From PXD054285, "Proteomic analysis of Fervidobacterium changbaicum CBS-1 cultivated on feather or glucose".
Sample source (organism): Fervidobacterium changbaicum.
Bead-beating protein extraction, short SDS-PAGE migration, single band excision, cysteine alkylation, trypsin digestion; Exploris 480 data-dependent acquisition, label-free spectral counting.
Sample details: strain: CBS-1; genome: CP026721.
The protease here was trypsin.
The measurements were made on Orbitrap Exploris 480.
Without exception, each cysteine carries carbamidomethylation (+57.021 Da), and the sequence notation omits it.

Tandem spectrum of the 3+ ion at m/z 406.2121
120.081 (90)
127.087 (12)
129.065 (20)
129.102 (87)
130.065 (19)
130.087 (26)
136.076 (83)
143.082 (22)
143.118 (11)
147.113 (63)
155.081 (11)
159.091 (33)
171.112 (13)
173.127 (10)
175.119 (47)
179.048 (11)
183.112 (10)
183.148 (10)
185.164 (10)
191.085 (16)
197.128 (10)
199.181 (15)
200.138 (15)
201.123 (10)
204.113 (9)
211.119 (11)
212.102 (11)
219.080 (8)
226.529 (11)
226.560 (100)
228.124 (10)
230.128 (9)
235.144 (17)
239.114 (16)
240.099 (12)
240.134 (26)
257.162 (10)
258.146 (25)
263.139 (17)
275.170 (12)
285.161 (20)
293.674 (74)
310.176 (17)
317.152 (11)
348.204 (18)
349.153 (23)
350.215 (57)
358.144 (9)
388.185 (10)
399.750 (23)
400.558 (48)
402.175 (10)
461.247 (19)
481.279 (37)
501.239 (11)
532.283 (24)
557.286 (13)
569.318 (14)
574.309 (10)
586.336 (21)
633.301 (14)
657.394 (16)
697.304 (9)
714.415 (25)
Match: KAWNGQAWQK 99%
Error: -0.3 ppm; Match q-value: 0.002; Precursor neutral mass: 1215.614 Da; Order not fixed by the main ion series: K1-A2, W3-G5
Explained peaks:
129.102,y1-H2O+
130.087,y1-NH3+
147.113,y1+
159.091,immonium W
183.112,b2-NH3+
200.138,b2+
258.146,y2-NH3+
275.170,y2+
461.247,y3+
532.283,y4+
557.286,b5+